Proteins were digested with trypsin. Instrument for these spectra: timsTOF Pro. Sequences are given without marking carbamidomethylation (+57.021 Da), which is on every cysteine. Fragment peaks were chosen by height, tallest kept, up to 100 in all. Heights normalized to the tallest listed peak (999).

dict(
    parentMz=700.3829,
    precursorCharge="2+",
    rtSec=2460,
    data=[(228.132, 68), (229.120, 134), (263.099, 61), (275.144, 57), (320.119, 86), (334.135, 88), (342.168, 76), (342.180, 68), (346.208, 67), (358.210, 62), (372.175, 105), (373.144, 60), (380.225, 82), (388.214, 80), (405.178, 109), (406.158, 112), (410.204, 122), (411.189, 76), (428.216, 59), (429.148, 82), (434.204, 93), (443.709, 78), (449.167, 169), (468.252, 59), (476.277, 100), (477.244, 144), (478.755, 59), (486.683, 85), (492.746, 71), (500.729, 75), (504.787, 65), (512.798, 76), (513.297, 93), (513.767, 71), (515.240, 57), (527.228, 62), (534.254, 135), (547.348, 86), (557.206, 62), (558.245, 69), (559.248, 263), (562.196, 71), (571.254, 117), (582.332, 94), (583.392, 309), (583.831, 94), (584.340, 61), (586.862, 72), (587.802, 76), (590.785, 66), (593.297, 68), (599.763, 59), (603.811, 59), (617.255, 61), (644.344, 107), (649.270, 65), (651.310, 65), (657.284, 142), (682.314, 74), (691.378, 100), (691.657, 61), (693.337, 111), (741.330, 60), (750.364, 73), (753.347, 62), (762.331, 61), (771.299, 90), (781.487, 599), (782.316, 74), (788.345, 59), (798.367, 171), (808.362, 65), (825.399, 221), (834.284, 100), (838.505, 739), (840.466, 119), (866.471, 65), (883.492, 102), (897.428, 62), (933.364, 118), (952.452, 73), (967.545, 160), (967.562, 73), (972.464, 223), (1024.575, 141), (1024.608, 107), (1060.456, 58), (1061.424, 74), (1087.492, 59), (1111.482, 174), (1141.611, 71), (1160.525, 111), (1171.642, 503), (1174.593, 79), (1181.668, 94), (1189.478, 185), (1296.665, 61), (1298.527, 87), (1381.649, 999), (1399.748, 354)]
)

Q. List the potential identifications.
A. IDFGEGPTPVLVR
P(correct): 99%
Competing matches: -

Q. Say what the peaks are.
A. 229.12 b2 | 449.17 int DFGE | 512.80 y10^2+ | 513.30 y10^2+ isotope | 583.39 y5 | 691.38 precursor-H2O^2+ | 781.49 y7 | 838.51 y8 | 967.56 y9 | 1024.58 y10 | 1171.64 y11 | 1399.75 precursor

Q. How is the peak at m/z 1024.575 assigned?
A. The m/z 1024.575 peak is y10, meaning the last 10 residues (GEGPTPVLVR), charge 1+.

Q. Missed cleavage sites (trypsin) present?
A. No site was missed.

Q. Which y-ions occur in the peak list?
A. y5, y7, y8, y9, y10 and y11.

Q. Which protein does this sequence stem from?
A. Fumarylacetoacetate hydrolase family protein (xylX, A0A0H3C4T2), residues 20 to 32.